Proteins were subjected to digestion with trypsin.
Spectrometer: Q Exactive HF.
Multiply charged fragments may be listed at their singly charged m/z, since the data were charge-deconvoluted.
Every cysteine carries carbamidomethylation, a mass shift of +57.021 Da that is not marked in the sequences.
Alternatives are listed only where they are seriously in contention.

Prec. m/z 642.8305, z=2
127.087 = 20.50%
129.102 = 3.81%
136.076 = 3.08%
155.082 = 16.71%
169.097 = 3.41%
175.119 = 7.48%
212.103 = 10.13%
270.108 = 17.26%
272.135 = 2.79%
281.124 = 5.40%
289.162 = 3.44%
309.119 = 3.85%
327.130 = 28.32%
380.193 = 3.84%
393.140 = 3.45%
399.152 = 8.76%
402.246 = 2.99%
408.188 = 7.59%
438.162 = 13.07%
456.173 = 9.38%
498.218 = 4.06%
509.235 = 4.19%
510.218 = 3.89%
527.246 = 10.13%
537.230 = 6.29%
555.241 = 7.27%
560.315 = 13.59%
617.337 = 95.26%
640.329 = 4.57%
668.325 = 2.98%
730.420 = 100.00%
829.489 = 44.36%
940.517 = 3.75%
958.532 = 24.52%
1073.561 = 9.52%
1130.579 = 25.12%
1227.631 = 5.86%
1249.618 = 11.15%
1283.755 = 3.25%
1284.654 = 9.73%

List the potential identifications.
* GPGDEVIGGTINR (near certain)

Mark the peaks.
ion	m/z
a2	127.087
b2	155.082
y1	175.119
b3	212.103
int(PGD)	270.108
y2-NH3	272.135
y2	289.162
b4-H2O	309.119
b4	327.130
int(PGDE)	399.152
y3	402.246
b5-H2O	438.162
b5	456.173
int(PGDEV)	498.218
a6	527.246
b6-H2O	537.230
b6	555.241
y5	560.315
y6	617.337
a7	640.329
b7	668.325
y7	730.420
y8	829.489
y9-H2O	940.517
y9	958.532
y10	1073.561
y11	1130.579
y12	1227.631
prec	1284.654